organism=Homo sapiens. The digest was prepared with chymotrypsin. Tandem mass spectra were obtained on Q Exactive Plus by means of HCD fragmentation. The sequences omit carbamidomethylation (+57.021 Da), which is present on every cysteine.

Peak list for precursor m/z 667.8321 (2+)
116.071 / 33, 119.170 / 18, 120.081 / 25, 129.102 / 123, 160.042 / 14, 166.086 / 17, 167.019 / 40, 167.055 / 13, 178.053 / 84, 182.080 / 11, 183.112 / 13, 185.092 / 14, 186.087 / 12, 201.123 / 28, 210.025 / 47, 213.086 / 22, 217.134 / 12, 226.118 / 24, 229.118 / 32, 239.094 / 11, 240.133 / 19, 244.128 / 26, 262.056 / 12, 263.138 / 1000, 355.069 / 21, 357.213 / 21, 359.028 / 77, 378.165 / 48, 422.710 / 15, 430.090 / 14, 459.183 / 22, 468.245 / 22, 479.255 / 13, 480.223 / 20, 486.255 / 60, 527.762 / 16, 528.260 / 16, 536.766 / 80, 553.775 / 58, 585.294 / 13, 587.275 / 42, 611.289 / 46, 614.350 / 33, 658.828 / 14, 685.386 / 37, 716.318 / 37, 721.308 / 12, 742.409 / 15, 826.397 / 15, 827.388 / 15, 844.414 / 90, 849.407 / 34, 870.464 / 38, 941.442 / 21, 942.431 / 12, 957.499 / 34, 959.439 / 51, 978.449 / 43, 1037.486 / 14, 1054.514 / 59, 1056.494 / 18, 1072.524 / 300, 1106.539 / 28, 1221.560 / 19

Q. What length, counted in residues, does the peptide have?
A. 12 residues long.

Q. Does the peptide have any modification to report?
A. Yes. Modification entry: deamidation on N2.

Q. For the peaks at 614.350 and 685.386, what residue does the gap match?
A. Here the gap is 71.036, a match for alanine (A) with its residue mass of 71.037.

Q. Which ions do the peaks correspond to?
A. 120.081: imm F | 166.086: y1+ | 185.092: int DP-CO | 186.087: int GQ | 201.123: a2+ | 213.086: int DP | 229.118: b2+ | 244.128: int N[+0.9840]K | 263.138: y2+ | 357.213: b3+ | 378.165: y3+ | 468.245: b4-H2O+ | 479.255: b9++ | 486.255: b4+ | 527.762: b10-H2O++ | 528.260: b10-H2O++ isotope | 536.766: b10++ | 553.775: y10++ | 585.294: b11++ | 611.289: y11++ | 614.350: b5+ | 658.828: precursor-H2O++ | 685.386: b6+ | 721.308: y7+ | 742.409: b7+ | 849.407: y8+ | 870.464: b8+ | 957.499: b9+ | 978.449: y9+ | 1054.514: b10-H2O+ | 1072.524: b10+ | 1106.539: y10+ | 1221.560: y11+

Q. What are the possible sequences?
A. IN[+0.9840]KEKAGQSDPF (near certain, 99%)

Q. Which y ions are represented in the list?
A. y1, y2, y3, y7, y8, y9, y10 and y11.

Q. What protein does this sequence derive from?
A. NAD-dependent protein deacetylase sirtuin-2 (SIRT2, Q8IXJ6), residues 285 to 296.

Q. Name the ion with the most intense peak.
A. Peak at m/z 263.138, assigned y2+: the last 2 residues (PF), charge 1+.

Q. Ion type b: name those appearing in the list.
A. b2, b3, b4, b5, b6, b7, b8, b9, b10 and b11.